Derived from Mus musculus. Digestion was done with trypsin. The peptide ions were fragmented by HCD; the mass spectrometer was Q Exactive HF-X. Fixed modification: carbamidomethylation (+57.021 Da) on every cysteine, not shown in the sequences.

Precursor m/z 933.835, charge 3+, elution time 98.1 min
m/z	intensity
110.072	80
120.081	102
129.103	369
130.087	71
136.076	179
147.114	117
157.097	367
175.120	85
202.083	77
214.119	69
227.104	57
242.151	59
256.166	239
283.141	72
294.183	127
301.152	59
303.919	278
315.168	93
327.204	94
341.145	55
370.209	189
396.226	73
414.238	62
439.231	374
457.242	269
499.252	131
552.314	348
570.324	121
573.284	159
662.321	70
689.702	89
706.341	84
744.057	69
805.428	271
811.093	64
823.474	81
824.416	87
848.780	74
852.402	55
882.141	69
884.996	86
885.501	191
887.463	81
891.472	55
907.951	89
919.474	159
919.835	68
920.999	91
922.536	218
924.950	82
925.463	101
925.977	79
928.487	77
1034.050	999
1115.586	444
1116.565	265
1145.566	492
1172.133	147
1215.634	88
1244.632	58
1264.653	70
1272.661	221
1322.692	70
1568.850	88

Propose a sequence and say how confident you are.
[Carbamyl]-LVNSLYPEGSKPVKVPENPPSMVFK
Match confidence: 90%
Alternative assignments: none found

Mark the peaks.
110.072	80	?
120.081	102	F immonium
129.103	369	a1
130.087	71	y1-17
136.076	179	Y immonium
147.114	117	y1
157.097	367	b1
175.120	85	?
202.083	77	internal-NS
214.119	69	internal-VN
227.104	57	internal-PE
242.151	59	?
256.166	239	b2
283.141	72	internal-VNS-18
294.183	127	y2
301.152	59	internal-VNS
303.919	278	?
315.168	93	internal-NSL
327.204	94	?
341.145	55	internal-PEN
370.209	189	b3
396.226	73	?
414.238	62	?
439.231	374	b4-18
457.242	269	b4
499.252	131	internal-PEGSK
552.314	348	b5-18
570.324	121	b5
573.284	159	y10^2
662.321	70	?
689.702	89	?
706.341	84	?
744.057	69	?
805.428	271	y7
811.093	64	?
823.474	81	?
824.416	87	?
848.780	74	y23^3
852.402	55	?
882.141	69	?
884.996	86	?
885.501	191	?
887.463	81	?
891.472	55	?
907.951	89	?
919.474	159	y8
919.835	68	?
920.999	91	y17^2
922.536	218	?
924.950	82	?
925.463	101	?
925.977	79	?
928.487	77	?
1034.050	999	y19^2
1115.586	444	y20^2
1116.565	265	?
1145.566	492	y10
1172.133	147	y21^2
1215.634	88	y22^2
1244.632	58	y11
1264.653	70	?
1272.661	221	y23^2
1322.692	70	?
1568.850	88	y14